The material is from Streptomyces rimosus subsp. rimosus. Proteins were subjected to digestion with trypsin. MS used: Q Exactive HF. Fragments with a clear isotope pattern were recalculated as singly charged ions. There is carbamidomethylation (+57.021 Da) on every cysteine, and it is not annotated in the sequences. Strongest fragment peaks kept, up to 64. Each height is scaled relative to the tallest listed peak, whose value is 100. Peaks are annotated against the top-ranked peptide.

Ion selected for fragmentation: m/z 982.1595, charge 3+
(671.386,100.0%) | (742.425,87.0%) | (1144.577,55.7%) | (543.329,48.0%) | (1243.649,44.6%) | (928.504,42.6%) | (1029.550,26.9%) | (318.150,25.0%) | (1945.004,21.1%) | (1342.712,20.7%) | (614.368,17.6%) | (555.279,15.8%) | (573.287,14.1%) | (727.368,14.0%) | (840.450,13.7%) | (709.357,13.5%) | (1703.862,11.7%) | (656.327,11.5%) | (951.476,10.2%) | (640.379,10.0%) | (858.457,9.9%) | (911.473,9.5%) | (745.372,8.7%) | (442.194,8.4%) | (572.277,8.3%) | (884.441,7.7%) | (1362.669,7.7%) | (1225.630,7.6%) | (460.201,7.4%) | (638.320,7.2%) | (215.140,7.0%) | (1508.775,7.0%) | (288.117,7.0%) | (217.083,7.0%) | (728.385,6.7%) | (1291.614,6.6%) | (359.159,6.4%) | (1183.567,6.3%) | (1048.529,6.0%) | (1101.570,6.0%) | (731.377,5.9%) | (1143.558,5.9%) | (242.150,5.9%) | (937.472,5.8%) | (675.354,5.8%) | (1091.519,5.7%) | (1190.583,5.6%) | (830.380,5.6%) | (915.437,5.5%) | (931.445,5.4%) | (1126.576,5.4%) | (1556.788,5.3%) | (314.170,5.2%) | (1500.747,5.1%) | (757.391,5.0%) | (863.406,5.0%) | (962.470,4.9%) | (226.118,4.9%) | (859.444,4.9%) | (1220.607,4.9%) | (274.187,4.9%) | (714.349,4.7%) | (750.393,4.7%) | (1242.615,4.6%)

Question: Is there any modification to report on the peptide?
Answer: No, none.

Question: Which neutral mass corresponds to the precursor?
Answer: Take the m/z, subtract 1.00728, multiply what remains by 3, and you get 2943.457 Da.

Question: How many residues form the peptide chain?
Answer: 29 amino acid residues.

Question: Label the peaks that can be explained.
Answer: 274.187 -> y(2)+ +VR, 543.329 -> y(5)+ +PTA, 614.368 -> y(6)+ +A, 671.386 -> y(7)+ +G, 742.425 -> y(8)+ +A, 928.504 -> y(9)+ +W, 1029.550 -> y(10)+ +T, 1144.577 -> y(11)+ +D, 1243.649 -> y(12)+ +V, 1342.712 -> y(13)+ +V, 1556.788 -> y(15)+ +DV, 217.083 -> b(2)+ +TD, 288.117 -> b(3)+ +A, 359.159 -> b(4)+ +A, 460.201 -> b(5)+ +T, 573.287 -> b(6)+ +L, 745.372 -> b(8)+ +TA, 858.457 -> b(9)+ +L, 1126.576 -> y(11)-H2O+, 1225.630 -> y(12)-H2O+, 442.194 -> b(5)-H2O+, 555.279 -> b(6)-H2O+, 656.327 -> b(7)-H2O+, 727.368 -> b(8)-H2O+, 840.450 -> b(9)-H2O+, 911.473 -> b(10)-H2O+, 215.140 -> internal-TL, 226.118 -> internal-GAP, 314.170 -> internal-DVV

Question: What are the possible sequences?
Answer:
1. TDAATLTALADGTWDVVVDTWAGAPTAVR	secure

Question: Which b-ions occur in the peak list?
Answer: b2, b3, b4, b5, b6, b8 and b9.